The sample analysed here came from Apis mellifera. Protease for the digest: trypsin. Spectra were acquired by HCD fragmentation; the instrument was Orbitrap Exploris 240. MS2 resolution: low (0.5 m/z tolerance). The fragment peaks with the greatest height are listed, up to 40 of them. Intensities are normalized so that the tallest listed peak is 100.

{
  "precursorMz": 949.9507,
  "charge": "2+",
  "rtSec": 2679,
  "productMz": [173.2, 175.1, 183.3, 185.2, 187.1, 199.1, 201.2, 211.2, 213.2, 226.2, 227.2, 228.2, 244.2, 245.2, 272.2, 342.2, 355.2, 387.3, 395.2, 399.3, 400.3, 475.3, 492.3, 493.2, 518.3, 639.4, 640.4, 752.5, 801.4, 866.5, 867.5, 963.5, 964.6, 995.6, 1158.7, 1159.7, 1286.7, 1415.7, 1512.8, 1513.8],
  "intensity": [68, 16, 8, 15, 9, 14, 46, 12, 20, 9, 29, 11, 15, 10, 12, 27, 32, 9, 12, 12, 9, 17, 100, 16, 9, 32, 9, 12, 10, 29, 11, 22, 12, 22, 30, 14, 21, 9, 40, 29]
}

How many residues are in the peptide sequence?
It contains 16 residues.

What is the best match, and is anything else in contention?
SLADPEQYENLFPGYR (confidence 0.99)

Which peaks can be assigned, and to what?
[(492.3, "y(4)+"), (173.2, "a(2)+"), (201.2, "b(2)+"), (1512.8, "y(12)+"), (639.4, "y(5)+"), (1158.7, "y(9)+"), (1513.8, "y(12)+ isotope"), (866.5, "y(7)+"), (995.6, "y(8)+"), (1286.7, "y(10)+"), (475.3, "y(4)-NH3+"), (493.2, "y(4)+ isotope"), (175.1, "y(1)+"), (244.2, "a(3)+"), (1159.7, "y(9)+ isotope"), (395.2, "y(3)+"), (272.2, "b(3)+"), (752.5, "y(6)+"), (867.5, "y(7)+ isotope"), (640.4, "y(5)+ isotope"), (1415.7, "y(11)+"), (387.3, "b(4)+"), (183.3, "b(2)-H2O+")]

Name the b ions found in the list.
b2, b3 and b4.

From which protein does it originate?
Coatomer subunit beta' (LOC409990, A0A7M7GEC3), residues 782 to 797.

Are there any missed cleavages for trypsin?
No.